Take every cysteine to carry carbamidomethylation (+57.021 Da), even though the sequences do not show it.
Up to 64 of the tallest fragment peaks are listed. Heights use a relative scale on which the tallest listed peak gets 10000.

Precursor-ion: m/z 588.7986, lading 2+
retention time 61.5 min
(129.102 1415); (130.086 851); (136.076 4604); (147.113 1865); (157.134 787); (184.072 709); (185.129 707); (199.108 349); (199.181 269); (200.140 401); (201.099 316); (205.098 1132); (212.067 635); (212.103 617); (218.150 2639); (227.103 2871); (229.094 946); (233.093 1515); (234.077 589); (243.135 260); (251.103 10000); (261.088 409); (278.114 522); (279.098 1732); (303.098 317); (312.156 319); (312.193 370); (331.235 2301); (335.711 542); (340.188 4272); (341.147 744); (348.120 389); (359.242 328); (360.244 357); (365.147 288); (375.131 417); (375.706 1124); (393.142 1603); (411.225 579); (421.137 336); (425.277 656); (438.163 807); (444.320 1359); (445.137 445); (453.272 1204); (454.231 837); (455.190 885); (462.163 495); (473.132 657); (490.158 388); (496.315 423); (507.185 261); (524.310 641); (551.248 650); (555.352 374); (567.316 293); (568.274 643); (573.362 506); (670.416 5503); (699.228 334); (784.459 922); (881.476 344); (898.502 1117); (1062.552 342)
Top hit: N[+0.9840]YNNPEIIAK, probability 0.95
Modified residues: deamidation on N1
Formula: C52H81N13O18
Matched intensity: 79%
Cleavages seen: 8 of 9
Protein: Pyridoxal 5'-phosphate synthase subunit PdxS (pdxS, Q8RDP7)
Protein positions: 245-254
Protein's organism: Fusobacterium nucleatum
Observed mass: 1175.583 Da
Order not fixed by the main ion series: N1-Y2
What each peak is: y1-H2O (129.102); y1-NH3 (130.086); Imm-Y (136.076); y1 (147.113); internal IA-CO (157.134); internal IA (185.129); internal PE-CO (199.108); y2-H2O (200.140); internal NN-CO (201.099); internal NP (212.103); y2 (218.150); internal PE (227.103); internal NN (229.094); internal EI (243.135); a2 (251.103); b2-H2O (261.088); internal YN (278.114); b2 (279.098); y3 (331.235); y6++ (335.711); internal PEI (340.188); internal NPE (341.147); a3 (365.147); b3-H2O (375.131); b3 (393.142); y4 (444.320); internal PEII (453.272); internal NPEI (454.231); internal NNPE (455.190); b4-NH3 (490.158); b4 (507.185); internal PEIIA (524.310); y5-H2O (555.352); y5 (573.362); y6 (670.416); y7 (784.459); y8-NH3 (881.476); y8 (898.502)

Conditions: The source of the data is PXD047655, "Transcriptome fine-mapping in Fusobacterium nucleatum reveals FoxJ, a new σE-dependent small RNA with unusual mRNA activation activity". The sample originates from Fusobacterium nucleatum subsp. nucleatum ATCC 23726. The sample: strain: ATCC 23726; material: cells; genome: NZ_CP028109.1. Cleavage enzyme: trypsin. Acquisition details: instrument Orbitrap Fusion, fragmentation HCD.